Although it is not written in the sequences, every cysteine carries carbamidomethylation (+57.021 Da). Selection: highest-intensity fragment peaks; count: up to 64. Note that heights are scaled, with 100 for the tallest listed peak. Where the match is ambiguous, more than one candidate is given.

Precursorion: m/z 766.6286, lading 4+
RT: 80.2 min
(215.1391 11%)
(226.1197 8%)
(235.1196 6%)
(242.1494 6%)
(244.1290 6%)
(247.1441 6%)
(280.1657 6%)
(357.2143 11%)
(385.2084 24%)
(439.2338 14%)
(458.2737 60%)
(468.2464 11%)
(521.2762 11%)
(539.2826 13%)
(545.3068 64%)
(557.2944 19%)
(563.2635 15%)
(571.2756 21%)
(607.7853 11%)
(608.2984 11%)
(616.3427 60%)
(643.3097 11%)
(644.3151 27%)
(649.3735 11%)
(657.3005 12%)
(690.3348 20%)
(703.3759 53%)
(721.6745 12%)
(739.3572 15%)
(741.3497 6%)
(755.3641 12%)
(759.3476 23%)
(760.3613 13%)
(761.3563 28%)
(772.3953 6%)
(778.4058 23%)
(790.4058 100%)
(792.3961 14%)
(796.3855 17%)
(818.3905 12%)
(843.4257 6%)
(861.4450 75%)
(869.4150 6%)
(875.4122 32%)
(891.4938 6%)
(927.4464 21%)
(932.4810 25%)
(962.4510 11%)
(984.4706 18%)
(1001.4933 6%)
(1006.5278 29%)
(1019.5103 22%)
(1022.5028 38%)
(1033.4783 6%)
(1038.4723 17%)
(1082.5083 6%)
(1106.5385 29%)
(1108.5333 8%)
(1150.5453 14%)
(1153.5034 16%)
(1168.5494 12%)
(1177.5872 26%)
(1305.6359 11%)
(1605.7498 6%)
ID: TSPVTASDPAGPSYAAATLQASSAASSASPVSR (prob. 99%)
Modifications: none
Molecular formula: C128H207N37O50
Theoretical neutral mass: 3062.4793 Da
Precursor mass error: +2.0 ppm
Source protein: DNA repair protein XRCC1 (XRCC1, P18887)
Location: 198-230
Organism: Homo sapiens
Residues whose order the peaks leave open: T1-V4, T5-A6, S7-D8, P9-A10, P12-S13, Y14-L19, P30-R33
Matched peaks:
- y8+, 790.4058
- y9+, 861.4450
- y5+, 545.3068
- y6+, 616.3427
- y4+, 458.2737
- y7+, 703.3759
- y12+, 1106.5385
- y13+, 1177.5872
- y10+, 932.4810
- b4+, 385.2084
- b8+, 759.3476
- y11+, 1019.5103
- int PVTASD, 571.2756
- b10+, 927.4464
- b6+, 557.2944
- b11+, 984.4706
- b13-H2O+, 1150.5453
- b6-H2O+, 539.2826
- b13+, 1168.5494
- a4+, 357.2143
- int TL, 215.1391
- b5-H2O+, 468.2464
- y14+, 1305.6359
- int PAG, 226.1197
- int LQ, 242.1494
- b8-H2O+, 741.3497
- y8-H2O+, 772.3953
- y9-H2O+, 843.4257
- y11-H2O+, 1001.4933
- int AAT, 244.1290

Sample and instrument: The sample derives from Homo sapiens. Recorded for this sample: treatment: SP1 motif DNA; method: label-free; reduction/alkylation: TCEP and MMTS. Digestion protease: trypsin. Fragmentation: HCD.